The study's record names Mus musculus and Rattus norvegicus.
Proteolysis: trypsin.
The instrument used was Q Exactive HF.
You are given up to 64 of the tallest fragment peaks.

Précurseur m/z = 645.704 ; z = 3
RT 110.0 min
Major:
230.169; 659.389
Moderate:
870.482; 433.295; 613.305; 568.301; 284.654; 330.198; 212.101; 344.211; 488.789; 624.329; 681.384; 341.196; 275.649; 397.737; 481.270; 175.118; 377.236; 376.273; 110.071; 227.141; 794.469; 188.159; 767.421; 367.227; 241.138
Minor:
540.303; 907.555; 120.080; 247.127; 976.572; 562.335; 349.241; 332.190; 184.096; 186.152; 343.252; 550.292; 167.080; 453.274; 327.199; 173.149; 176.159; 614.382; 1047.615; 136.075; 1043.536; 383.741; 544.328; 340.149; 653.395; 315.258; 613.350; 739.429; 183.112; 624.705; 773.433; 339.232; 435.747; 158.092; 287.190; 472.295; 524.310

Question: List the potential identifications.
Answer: (+229.16)-NHSIILSAPNPEGK(+229.16) [confident, 99%]

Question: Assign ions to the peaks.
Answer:
230.169 whole tag
659.389 y4
870.482 y6
433.295 y2
568.301 b3
284.654 b3 2+
330.198 y4 2+
212.101 int. PN
344.211 b1
488.789 b7-H2O 2+
681.384 b4
341.196 b4 2+
275.649 b3-H2O 2+
397.737 b5 2+
481.270 b2
376.273 y1
110.071 imm H
794.469 b5
241.138 b2 2+
540.303 a3
907.555 b6
976.572 b7-H2O
562.335 y3
332.190 b4-H2O 2+
550.292 b3-H2O
453.274 a2
1047.615 b8-H2O
544.328 y3-H2O
773.433 y5
435.747 y6 2+
524.310 b8-H2O 2+